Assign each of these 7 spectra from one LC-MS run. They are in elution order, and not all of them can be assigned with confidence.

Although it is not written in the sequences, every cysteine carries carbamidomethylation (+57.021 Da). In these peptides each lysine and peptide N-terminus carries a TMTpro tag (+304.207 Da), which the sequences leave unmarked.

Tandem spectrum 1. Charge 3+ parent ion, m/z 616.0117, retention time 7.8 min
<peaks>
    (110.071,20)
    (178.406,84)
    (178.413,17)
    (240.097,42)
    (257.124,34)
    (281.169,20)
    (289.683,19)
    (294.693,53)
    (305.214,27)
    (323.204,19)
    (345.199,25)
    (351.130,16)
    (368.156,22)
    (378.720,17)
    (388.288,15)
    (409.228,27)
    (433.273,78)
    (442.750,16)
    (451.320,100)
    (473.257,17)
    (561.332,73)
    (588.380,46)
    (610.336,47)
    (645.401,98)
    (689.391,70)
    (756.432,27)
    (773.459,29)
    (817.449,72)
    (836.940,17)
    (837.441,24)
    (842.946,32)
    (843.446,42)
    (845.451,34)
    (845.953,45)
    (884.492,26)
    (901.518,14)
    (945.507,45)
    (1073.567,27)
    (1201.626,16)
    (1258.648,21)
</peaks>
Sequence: QQQQQQQGHK (very high)
Precursor error: +1.6 ppm
Cleavages seen: 9 of 9
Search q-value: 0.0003
Protein: Nucleobindin-1 (NUCB1, Q02818)
Location: 401-410
Measured neutral mass: 1845.013 Da
Identified fragments: H immonium 110.071 | QQ internal 257.124 | y2^2 294.693 | tag ion 305.214 | y3^2 323.204 | y4-NH3^2 378.720 | b1 433.273 | y5-NH3^2 442.750 | y1 451.320 | b2 561.332 | y2 588.380 | precursor-NH3^3 610.336 | y3 645.401 | b3 689.391 | y4-NH3 756.432 | y4 773.459 | b4 817.449 | y5-NH3 884.492 | y5 901.518 | b5 945.507 | b6 1073.567 | b7 1201.626 | b8 1258.648

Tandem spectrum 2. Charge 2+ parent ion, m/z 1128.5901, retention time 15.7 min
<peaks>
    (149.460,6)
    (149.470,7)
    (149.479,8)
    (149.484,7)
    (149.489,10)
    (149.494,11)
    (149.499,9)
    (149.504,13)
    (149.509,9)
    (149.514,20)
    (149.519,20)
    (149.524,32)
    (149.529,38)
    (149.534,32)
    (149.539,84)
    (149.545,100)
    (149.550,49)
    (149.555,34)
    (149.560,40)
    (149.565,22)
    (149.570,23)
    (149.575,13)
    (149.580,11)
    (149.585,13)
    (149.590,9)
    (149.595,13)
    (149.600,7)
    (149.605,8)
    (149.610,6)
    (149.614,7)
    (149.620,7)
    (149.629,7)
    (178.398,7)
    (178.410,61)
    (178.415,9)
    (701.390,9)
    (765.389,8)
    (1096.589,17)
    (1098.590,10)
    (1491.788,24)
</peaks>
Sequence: GM[Oxidation]QQPPAQPLSSSQPNLR (low)
Measured neutral mass: 2255.166 Da
Identified fragments: b4-CH4SO 701.390 | b4 765.389 | precursor-CH4SO^2 1096.589 | y10 1098.590 | y14 1491.788

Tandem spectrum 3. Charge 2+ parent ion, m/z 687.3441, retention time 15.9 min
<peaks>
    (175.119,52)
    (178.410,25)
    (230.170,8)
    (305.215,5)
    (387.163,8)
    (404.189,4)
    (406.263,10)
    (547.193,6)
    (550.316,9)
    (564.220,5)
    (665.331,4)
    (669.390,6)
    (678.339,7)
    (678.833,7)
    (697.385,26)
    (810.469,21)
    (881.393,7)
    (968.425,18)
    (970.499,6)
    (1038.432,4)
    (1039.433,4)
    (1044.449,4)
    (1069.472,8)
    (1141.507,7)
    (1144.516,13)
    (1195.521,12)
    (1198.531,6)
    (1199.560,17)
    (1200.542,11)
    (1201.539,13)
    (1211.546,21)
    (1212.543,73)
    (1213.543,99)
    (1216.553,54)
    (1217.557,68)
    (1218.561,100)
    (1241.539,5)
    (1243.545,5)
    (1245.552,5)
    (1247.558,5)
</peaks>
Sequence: TSGFLCNDR (very high)
Precursor error: +0.5 ppm
Cleavages seen: 7 of 8
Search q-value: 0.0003
Protein: Integrin beta-4 (ITGB4, P16144)
Location: 546-554
Measured neutral mass: 1372.674 Da
Identified fragments: y1 175.119 | tag ion 305.215 | y3-NH3 387.163 | y3 404.189 | b1 406.263 | y4-NH3 547.193 | b3 550.316 | y4 564.220 | a4 669.390 | precursor-H2O^2 678.339 | precursor-NH3^2 678.833 | b4 697.385 | b5 810.469 | y7 881.393 | y8 968.425 | b6 970.499 | b8 1199.560

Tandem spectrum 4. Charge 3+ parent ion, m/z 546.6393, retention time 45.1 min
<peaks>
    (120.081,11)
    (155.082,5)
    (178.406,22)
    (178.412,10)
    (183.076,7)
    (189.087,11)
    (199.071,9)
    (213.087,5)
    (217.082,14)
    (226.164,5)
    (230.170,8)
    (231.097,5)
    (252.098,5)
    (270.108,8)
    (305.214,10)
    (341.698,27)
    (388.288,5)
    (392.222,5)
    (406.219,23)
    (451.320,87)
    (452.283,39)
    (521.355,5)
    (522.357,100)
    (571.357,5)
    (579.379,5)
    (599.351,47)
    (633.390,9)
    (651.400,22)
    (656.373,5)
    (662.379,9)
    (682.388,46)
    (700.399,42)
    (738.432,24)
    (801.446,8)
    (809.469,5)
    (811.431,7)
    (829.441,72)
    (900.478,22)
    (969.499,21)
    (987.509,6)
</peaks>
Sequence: FFTEASEAK (very high)
Precursor error: +0.2 ppm
Cleavages seen: 8 of 8
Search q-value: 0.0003
Protein: Cotranscriptional regulator ARB2A (ARB2A, Q8WUF8)
Location: 388-396
Measured neutral mass: 1636.896 Da
Identified fragments: F immonium 120.081 | SE-CO internal 189.087 | SE-H2O internal 199.071 | TE-H2O internal 213.087 | SE internal 217.082 | y1^2 226.164 | TE internal 231.097 | tag ion 305.214 | y1 451.320 | b1 452.283 | y2 522.357 | a2 571.357 | b2 599.351 | y3-H2O 633.390 | y3 651.400 | b3-H2O 682.388 | b3 700.399 | y4 738.432 | a4 801.446 | y5 809.469 | b4-H2O 811.431 | b4 829.441 | b5 900.478 | b6-H2O 969.499 | b6 987.509

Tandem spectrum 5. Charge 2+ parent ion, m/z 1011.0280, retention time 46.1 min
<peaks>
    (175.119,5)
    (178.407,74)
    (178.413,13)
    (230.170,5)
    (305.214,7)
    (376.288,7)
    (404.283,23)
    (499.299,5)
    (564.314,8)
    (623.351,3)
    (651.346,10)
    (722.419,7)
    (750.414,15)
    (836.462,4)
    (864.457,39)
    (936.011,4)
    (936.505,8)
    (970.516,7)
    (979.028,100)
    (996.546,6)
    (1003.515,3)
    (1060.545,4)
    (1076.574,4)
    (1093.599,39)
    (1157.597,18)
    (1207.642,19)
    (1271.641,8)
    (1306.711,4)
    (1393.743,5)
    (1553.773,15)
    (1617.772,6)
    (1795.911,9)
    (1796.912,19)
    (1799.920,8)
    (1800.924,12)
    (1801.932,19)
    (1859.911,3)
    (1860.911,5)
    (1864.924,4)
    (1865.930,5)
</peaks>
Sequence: VCSVNPPSAIEM[Oxidation]QLR (very high)
Precursor error: +0.4 ppm
Cleavages seen: 7 of 14
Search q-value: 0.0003
Protein: Protein ITPRID2 (ITPRID2, P28290)
Location: 900-914
Measured neutral mass: 2020.041 Da
Identified fragments: y1 175.119 | tag ion 305.214 | a1 376.288 | b1 404.283 | y4-CH4SO 499.299 | b2 564.314 | a3 623.351 | b3 651.346 | a4 722.419 | b4 750.414 | a5 836.462 | b5 864.457 | precursor-CH4SO^2 979.028 | y9-CH4SO 996.546 | y9 1060.545 | y10-CH4SO 1093.599 | y10 1157.597 | y11-CH4SO 1207.642 | y11 1271.641 | y12-CH4SO 1306.711 | y13-CH4SO 1393.743 | y14-CH4SO 1553.773 | y14 1617.772

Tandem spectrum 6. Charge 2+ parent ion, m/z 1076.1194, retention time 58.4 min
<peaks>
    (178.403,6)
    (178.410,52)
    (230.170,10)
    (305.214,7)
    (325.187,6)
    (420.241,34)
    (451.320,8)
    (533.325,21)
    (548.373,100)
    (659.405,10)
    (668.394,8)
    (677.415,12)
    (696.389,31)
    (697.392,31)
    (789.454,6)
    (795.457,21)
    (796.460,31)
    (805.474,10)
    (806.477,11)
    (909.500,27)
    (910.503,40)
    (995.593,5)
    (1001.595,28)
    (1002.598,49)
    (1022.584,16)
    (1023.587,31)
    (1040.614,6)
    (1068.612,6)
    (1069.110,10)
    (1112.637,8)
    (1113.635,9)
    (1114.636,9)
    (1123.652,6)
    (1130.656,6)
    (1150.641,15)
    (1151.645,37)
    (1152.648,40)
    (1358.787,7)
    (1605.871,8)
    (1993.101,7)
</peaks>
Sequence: DLYVNIQPVQEPK (very high)
Precursor error: +0.5 ppm
Cleavages seen: 11 of 12
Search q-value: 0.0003
Protein: RNA 3'-terminal phosphate cyclase (RTCA, O00442)
Location: 224-236
Measured neutral mass: 2150.224 Da
Identified fragments: tag ion 305.214 | QPV internal 325.187 | b1 420.241 | y1 451.320 | b2 533.325 | y2 548.373 | y3-H2O 659.405 | a3 668.394 | y3 677.415 | b3 696.389 | b4 795.457 | y4 805.474 | b5 909.500 | y6 1001.595 | b6 1022.584 | y7-NH3 1112.637 | y7-NH3+i 1113.635 | y7-NH3+2i 1114.636 | b7 1150.641

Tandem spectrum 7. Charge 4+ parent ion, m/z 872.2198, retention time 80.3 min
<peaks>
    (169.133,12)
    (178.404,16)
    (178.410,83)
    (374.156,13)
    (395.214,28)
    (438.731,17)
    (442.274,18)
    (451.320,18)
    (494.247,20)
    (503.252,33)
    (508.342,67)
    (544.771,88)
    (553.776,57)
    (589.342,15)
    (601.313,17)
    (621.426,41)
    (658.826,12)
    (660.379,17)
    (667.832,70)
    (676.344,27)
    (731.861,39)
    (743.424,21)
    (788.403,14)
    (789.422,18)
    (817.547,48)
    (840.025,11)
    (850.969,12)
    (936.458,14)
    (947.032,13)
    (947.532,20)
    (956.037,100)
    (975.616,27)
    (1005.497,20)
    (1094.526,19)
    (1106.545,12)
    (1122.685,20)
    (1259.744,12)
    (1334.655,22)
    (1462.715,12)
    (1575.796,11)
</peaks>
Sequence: HFAESETLDQLPLTNPEHFGTPVIGK (very high)
Precursor error: +0.4 ppm
Cleavages seen: 19 of 25
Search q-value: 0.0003
Protein: AT-rich interactive domain-containing protein 4B (ARID4B, Q4LE39)
Location: 113-138
Measured neutral mass: 3484.850 Da
Identified fragments: b4^2 395.214 | b5^2 438.731 | b1 442.274 | y1 451.320 | b6-H2O^2 494.247 | b6^2 503.252 | y2 508.342 | b7-H2O^2 544.771 | b7^2 553.776 | b2 589.342 | b8-H2O^2 601.313 | y3 621.426 | b9-H2O^2 658.826 | b3 660.379 | b9^2 667.832 | b10^2 731.861 | y11^2 743.424 | b11^2 788.403 | b4 789.422 | y5 817.547 | y13^2 850.969 | y15-H2O^2 947.032 | y15-NH3^2 947.532 | y15^2 956.037 | y7 975.616 | b6 1005.497 | b7 1106.545 | y8 1122.685 | y9 1259.744 | b9 1334.655 | b10 1462.715 | b11 1575.796

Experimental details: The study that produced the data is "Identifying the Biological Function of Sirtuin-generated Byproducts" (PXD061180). organism=Homo sapiens. The sample: strain: HCT116; material: cell lysate; extract: soluble fraction after 48-58 °C heat gradient; multiplexed treatments: water control, O-acetyl-ADP-ribose, ADP-ribose, nicotinamide, NAD, AMP (1 mM each). Proteins were cut into peptides with trypsin. The peptide ions were fragmented by HCD; the mass spectrometer was Orbitrap Fusion Lumos.